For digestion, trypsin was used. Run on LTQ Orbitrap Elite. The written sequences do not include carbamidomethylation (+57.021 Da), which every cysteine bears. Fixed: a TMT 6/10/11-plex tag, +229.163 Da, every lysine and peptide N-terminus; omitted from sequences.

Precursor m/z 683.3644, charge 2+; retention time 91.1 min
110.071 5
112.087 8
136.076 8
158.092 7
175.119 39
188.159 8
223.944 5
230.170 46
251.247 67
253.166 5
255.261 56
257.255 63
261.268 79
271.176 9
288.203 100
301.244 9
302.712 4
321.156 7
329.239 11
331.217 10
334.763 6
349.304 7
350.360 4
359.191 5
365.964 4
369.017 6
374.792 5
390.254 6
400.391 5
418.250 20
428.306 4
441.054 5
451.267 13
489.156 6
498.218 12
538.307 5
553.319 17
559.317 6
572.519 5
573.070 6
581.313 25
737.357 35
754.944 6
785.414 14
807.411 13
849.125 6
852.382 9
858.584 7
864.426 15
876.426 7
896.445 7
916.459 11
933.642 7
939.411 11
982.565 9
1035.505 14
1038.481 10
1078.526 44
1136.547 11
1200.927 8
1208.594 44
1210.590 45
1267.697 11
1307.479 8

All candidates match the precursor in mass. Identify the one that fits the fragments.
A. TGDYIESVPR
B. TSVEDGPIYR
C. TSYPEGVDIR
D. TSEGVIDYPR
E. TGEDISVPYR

Final answer: C, TSYPEGVDIR.

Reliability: 99%
Peak labels: y2 288.203 | intact tag 230.170 | b8 1078.526 | y1 175.119 | b3 581.313 | b2 418.250 | a3 553.319 | b6 864.426 | y7 785.414 | y9 1035.505 | b5 807.411 | int. PEGVD 498.218 | b1 331.217 | y2-NH3 271.176 | immonium R-NH3 112.087 | immonium Y 136.076 | y1-NH3 158.092 | y5 559.317 | a2 390.254